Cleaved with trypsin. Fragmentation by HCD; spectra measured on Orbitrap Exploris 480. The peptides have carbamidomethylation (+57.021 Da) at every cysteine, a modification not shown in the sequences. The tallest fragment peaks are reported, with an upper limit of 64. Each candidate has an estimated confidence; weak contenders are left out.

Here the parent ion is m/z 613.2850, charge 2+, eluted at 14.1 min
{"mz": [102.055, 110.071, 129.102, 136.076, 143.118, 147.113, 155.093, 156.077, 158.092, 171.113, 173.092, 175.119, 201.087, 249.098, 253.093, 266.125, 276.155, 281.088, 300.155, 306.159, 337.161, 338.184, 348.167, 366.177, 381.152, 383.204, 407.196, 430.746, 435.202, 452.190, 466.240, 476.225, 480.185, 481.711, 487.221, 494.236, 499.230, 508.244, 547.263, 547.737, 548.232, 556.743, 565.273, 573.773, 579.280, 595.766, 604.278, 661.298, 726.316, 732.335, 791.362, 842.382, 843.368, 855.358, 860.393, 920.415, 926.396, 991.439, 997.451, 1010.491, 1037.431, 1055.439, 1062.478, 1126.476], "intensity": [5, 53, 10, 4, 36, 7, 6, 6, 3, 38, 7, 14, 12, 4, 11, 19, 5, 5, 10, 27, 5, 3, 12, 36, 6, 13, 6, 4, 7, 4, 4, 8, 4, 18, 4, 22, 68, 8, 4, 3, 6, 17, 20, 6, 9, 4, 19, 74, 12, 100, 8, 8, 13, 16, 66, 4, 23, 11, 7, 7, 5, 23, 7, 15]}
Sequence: LDHQAPEEMR
ID confidence: 0.99
Chemical formula: C50H80N16O18S | Calculated mass: 1224.5557 Da | Explained intensity: 66% | Bonds covered: 8 of 9 | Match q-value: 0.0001
Assignments:
- 732.335: y6
- 661.298: y5
- 499.230: y8++
- 860.393: y7
- 110.071: imm. H
- 366.177: b3
- 306.159: y2
- 494.236: b4
- 565.273: b5
- 604.278: precursor-H2O++
- 266.125: int HQ
- 556.743: y9++
- 175.119: y1
- 843.368: y7-NH3
- 348.167: b3-H2O
- 253.093: int DH
- 476.225: b4-H2O
- 791.362: b7
- 842.382: y7-H2O
- 997.451: y8
- 435.202: y3
- 548.232: y9-NH3++
- 381.152: int DHQ
- 102.055: imm. E
- 337.161: int HQA
- 466.240: a4
- 920.415: b8
- 547.263: b5-H2O
- 452.190: int DHQA
- 547.737: y9-H2O++
- 338.184: a3
- 158.092: y1-NH3